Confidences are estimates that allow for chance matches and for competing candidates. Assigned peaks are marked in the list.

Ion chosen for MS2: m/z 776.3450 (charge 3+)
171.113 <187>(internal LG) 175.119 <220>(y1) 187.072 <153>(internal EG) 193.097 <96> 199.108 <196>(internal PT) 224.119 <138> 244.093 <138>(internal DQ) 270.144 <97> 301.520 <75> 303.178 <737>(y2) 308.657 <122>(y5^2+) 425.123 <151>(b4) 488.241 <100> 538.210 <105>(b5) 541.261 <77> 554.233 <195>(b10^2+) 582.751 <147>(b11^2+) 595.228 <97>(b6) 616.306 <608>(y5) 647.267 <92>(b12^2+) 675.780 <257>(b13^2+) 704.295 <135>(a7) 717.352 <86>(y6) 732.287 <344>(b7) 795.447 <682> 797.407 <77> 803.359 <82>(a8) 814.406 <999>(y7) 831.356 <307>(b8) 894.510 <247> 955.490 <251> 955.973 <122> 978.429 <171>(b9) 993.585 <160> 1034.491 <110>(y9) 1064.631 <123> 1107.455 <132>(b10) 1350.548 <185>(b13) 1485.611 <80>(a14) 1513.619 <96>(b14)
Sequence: C(pyrocam)GSHLGHVFEGEGYPTPTDQR (0.70)

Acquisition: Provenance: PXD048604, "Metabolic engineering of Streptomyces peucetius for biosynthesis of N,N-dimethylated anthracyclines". The sample derives from Streptomyces peucetius subsp. caesius. The industrial Streptomyces peucetius strain G001 was engineered with aclarubicin and rhodomycin pathway genes and a dnrS deletion to produce N,N-dimethylated anthracyclines. Label-free quantitative proteomics of the engineered strain MAG304, grown in E1 medium and harvested after 2, 3 or 4 days, was used to check whether the P450 DoxA is abundant enough. Cleaved with trypsin. Acquisition details: instrument Q Exactive HF, fragmentation HCD.